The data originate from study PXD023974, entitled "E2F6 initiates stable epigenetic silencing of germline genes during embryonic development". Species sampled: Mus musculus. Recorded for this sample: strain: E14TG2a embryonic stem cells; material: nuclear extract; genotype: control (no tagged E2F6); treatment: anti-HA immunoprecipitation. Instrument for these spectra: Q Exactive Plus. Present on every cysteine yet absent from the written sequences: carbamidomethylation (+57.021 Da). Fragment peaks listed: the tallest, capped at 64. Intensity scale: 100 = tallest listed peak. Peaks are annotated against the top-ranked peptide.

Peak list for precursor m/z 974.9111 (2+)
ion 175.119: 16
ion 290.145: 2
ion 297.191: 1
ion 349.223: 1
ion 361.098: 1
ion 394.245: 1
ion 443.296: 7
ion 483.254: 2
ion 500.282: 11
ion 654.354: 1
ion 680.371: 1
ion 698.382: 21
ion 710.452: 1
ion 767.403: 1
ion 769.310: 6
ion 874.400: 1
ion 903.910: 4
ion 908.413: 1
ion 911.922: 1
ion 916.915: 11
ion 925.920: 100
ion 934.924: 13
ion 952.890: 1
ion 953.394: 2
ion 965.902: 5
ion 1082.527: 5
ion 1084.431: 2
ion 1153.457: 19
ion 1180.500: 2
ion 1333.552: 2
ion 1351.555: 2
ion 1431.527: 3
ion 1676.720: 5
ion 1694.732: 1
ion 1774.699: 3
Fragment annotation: none
Top candidate: no confident match